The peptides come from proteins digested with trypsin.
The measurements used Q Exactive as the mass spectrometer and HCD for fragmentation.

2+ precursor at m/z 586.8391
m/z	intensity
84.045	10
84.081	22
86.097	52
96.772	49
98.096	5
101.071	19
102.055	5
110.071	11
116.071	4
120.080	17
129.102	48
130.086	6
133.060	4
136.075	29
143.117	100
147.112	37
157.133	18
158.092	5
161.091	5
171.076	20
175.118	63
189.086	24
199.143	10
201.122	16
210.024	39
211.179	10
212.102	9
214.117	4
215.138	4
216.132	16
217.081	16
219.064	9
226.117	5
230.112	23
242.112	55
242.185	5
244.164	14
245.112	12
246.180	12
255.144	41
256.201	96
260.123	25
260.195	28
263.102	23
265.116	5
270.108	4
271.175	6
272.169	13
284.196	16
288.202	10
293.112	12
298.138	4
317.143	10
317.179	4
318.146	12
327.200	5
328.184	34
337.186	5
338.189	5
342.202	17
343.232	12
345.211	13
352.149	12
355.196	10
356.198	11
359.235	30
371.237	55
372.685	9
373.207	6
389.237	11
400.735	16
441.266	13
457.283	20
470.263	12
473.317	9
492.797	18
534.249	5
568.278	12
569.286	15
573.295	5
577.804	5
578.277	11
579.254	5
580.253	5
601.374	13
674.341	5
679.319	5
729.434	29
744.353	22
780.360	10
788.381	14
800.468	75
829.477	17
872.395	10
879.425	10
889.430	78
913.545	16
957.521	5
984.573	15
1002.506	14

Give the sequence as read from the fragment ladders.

Given a precursor m/z of 586.8391 and a charge of 2+, the neutral mass equals 1171.664 Da.

For the y series, read from the C-terminus and start from water plus a proton (19.018):
y1 175.118: +156.100 = R
y2 288.202: +113.084 = L/I
y3 473.317: +185.115 = K(+57.02)
y4 601.374: +128.057 = Q
y5 729.434: +128.060 = Q
y6 800.468: +71.034 = A
y7 913.545: +113.077 = L/I
Spacing between the final y ion and MH+: 259.13 = perhaps K + M (order unknown)

b-ion ladder, read starting at the N-terminus, from a single proton (1.007):
b2 189.086: +188.079 = perhaps G + M, or S + T (order unknown)
b3 260.123: +71.037 = A
b4 373.207: +113.084 = L/I

Reading, N- to C-terminus: <gap 188.079>ALAQQK[+57.0215]LR (unresolved stretches are given as masses). Any L could be I.

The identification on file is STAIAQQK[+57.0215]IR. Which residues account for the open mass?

ST weighs 188.080, for the gap of 188.079.
Whole peptide: calculated 1171.667 Da, measured 1171.664.

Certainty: good, 90%
Peaks accounted for: 175.12 (y1), 288.20 (y2), 473.32 (y3), 601.37 (y4), 729.43 (y5), 800.47 (y6), 400.74 (y6^2), 913.55 (y7), 457.28 (y7^2), 492.80 (y8^2), 189.09 (b2), 260.12 (b3), 373.21 (b4), 158.09 (y1-NH3), 271.18 (y2-NH3), 171.08 (b2-H2O), 242.11 (b3-H2O), 355.20 (b4-H2O), 161.09 (a2), 345.21 (a4), 84.05 (immonium Q-NH3), 86.10 (immonium L/I), 101.07 (immonium Q)